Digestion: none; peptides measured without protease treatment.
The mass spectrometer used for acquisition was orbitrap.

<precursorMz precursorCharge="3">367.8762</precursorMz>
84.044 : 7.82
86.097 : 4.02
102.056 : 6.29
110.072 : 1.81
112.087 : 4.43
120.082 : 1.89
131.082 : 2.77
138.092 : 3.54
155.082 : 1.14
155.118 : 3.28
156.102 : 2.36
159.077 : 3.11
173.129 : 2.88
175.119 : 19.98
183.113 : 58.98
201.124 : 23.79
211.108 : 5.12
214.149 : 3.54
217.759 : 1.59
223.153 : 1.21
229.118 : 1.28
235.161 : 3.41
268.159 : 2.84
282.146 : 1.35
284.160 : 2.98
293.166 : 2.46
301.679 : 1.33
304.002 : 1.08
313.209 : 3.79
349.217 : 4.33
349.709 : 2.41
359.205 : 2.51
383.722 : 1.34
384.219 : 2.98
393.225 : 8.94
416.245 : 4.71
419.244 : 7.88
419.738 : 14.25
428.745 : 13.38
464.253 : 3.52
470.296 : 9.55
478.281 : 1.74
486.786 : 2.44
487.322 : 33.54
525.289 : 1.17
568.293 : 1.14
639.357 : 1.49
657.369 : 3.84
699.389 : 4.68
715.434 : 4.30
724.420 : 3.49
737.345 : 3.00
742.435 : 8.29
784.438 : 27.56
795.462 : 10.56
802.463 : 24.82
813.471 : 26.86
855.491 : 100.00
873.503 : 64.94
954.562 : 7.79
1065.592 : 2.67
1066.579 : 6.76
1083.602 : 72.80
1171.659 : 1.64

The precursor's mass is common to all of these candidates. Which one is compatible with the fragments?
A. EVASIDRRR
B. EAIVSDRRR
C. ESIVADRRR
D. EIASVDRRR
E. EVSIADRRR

(A)
For the b and y ions, the match counts are 9 for A, 5 for B, 5 for C, 5 for D and 7 for E.

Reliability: 0.99
Annotation: 84.04 -> Imm-E-H2O | 86.10 -> Imm-L/I | 102.06 -> a1 | 112.09 -> Imm-R-NH3 | 131.08 -> internal-AS-CO | 159.08 -> internal-AS | 175.12 -> y1 | 201.12 -> a2 | 211.11 -> b2-H2O | 229.12 -> b2 | 268.16 -> y6 3+ | 282.15 -> b3-H2O | 293.17 -> y4-NH3 2+ | 301.68 -> y4 2+ | 313.21 -> y2-H2O | 349.22 -> y5-H2O 2+ | 349.71 -> y5-NH3 2+ | 393.23 -> y6-NH3 2+ | 428.75 -> y7-NH3 2+ | 464.25 -> b8 2+ | 470.30 -> y3-NH3 | 478.28 -> y8-NH3 2+ | 486.79 -> y8 2+ | 487.32 -> y3 | 715.43 -> y5 | 802.46 -> y6 | 855.49 -> y7-H2O | 873.50 -> y7 | 954.56 -> y8-H2O